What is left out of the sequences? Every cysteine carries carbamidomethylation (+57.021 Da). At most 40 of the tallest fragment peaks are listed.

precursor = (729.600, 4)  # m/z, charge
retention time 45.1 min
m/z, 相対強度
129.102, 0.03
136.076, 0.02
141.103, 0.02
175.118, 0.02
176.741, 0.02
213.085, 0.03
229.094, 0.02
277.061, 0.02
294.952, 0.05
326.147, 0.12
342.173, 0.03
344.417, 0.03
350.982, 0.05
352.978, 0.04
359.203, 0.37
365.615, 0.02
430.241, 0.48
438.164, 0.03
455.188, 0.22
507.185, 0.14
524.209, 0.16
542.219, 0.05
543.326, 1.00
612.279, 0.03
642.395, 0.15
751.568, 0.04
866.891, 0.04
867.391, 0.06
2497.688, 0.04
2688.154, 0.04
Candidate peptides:
1. KETGFVESAESDHMAIPGGN(deam)QSVLAPSR - 40%
2. KETGFVESAESDHMAIPGGNQ(deam)SVLAPSR - 15%
3. something else - 45%
Peak assignments for the first candidate: 175.118 = y1 | 342.173 = b3-NH3 | 359.203 = y3 | 430.241 = y4 | 455.188 = internal PGGN(deam)Q | 542.219 = internal PGGN(deam)QS | 543.326 = y5 | 642.395 = y6 | 866.891 = b16 2+ | 867.391 = b16 2+ M+1

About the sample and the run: In terms of species, the sample is from Homo sapiens. The digest was prepared with trypsin. Precursors were fragmented using HCD.